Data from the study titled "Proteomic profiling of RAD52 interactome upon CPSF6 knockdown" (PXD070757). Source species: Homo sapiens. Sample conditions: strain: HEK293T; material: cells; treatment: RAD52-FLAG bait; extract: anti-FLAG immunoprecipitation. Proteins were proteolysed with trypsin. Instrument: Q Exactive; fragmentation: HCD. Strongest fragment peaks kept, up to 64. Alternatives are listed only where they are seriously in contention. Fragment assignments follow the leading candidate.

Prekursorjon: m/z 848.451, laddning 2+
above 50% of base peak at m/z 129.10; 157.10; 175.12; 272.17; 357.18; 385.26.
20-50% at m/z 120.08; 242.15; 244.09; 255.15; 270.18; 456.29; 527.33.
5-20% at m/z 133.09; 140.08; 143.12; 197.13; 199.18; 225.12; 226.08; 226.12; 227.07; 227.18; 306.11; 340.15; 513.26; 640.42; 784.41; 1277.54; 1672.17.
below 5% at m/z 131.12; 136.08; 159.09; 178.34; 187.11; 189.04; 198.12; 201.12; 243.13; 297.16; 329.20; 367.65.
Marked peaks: 175.12 y1 +R; 272.17 y2 +P; 385.26 y3 +L; 456.29 y4 +A; 527.33 y5 +A; 640.42 y6 +I; 157.10 b1 +[+43.0058]-I; 270.18 b2 +L; 513.26 b4 +QD; 255.15 y2-NH3; 129.10 a1; 225.12 int EI-H2O; 242.15 int LQ; 243.13 int EI; 244.09 int QD; 357.18 int LQD
Putative peptide: [+43.0058]-ILQDVADEEIAALPR
Confidence: 0.90
Chemical formula: C73H122N20O26; Explained intensity: 77%; Source protein: Small ribosomal subunit protein uS14m (MRPS14, O60783); Protein positions: 66-80; Taxon: Homo sapiens; Order not fixed by the main ion series: Q3-D4, V5-E9